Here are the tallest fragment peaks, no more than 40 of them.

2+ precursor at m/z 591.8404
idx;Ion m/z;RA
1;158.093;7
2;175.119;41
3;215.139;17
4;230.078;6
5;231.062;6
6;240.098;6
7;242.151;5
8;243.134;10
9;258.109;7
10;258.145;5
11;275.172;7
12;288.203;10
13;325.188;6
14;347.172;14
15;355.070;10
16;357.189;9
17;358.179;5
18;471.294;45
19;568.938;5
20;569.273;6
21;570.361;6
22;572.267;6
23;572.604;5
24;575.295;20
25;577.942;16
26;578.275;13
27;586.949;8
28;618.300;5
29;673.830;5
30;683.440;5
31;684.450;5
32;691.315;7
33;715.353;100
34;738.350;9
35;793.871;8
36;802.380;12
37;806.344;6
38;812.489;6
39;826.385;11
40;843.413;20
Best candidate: LEQELVPVQK, probability 0.99
Mods: none
Elemental formula: C53H91N13O17
Backbone bonds with an ion: 6 of 9
Observed mass: 1181.666 Da
Assignments: 471.294 y4, 215.139 a2, 243.134 b2, 275.172 y2, 325.188 PVQ internal, 812.489 y7, 570.361 y5, 258.145 y2-NH3, 683.440 y6

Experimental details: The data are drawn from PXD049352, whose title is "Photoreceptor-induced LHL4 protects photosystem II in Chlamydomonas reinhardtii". The sample under study is from Chlamydomonas reinhardtii. Cleavage enzyme: trypsin. The instrument in this experiment was Orbitrap Exploris 480.